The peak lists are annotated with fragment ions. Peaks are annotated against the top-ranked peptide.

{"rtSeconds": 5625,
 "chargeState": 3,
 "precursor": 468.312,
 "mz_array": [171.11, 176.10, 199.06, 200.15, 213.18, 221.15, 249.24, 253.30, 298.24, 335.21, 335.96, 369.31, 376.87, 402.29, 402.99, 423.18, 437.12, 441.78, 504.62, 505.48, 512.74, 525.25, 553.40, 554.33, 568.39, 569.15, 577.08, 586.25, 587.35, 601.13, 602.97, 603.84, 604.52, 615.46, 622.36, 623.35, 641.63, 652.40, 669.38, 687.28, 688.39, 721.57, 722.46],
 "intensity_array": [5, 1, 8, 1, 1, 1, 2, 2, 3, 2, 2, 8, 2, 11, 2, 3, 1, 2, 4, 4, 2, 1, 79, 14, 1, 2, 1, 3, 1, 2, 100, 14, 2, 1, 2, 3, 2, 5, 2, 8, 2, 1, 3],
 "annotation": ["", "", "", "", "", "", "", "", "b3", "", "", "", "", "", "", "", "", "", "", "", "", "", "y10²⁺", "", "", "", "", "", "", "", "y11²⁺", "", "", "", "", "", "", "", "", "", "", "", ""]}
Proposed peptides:
- VVVPPLPGK[+4.0251]AFLR[+6.0201] 98%
Intensity explained: 58%
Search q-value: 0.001
Residues the ladder does not order: P4-R13

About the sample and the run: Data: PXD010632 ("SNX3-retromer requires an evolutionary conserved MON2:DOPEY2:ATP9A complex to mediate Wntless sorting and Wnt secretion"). Sample organism: Homo sapiens. Experimental condition: strain: RPE-1; material: cell lysate; extract: GFP nanotrap immunoprecipitation; silac channels: GFP (light), GFP-SNX3 (medium), GFP-SNX12 (heavy). Proteins were proteolysed with trypsin. The fragmentation method was CID, and the measurements were made on LTQ Orbitrap Velos. Low-resolution MS/MS; allow 0.5 m/z on fragment masses.